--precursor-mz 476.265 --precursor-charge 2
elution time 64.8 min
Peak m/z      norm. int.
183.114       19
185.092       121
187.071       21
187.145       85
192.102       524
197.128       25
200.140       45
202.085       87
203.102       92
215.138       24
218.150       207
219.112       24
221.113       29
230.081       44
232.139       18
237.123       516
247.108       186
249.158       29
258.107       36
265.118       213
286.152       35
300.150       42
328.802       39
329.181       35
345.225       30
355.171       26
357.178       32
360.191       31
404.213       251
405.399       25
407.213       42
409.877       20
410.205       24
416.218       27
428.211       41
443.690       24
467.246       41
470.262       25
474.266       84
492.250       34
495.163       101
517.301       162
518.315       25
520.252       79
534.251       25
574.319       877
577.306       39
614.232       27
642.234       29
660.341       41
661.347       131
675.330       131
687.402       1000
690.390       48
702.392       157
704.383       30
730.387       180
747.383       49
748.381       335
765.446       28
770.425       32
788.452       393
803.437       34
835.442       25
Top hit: YTIGLGQ(+0.98)AK
Conf.: 99%
Lower-ranked matches: none in contention
Modifications: deamidation on Q7 | Elemental formula: C43H70N10O14 | Theoretical neutral mass: 950.5073 Da | Bond coverage: 6 of 8 | From protein: Hydroxymethylglutaryl-CoA synthase, cytoplasmic (HMGCS1, Q01581) | Species: Homo sapiens | Observed mass: 950.515 Da
Assigned peaks: 687.402 -> y7; 574.319 -> y6; 237.123 -> a2; 788.452 -> y8; 404.213 -> y4; 265.118 -> b2; 218.150 -> y2; 247.108 -> b2-H2O; 517.301 -> y5; 187.145 -> TI-CO internal; 200.140 -> y2-H2O; 258.107 -> GQ(+0.98)A internal; 329.181 -> y3-H2O; 357.178 -> GLGQ(+0.98) internal; 360.191 -> b3-H2O; 197.128 -> TI-H2O internal; 215.138 -> TI internal; 187.071 -> GQ(+0.98) internal

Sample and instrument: The specimen is from Homo sapiens. Recorded for this sample: run type: fraction series; material: cell lysate tryptic digest; method: 2D SCX-RP UHPLC-MS/MS, long gradients; fraction: SCX 20 mM salt step. Peptides were produced with trypsin as the protease. Fragment ions were generated by HCD.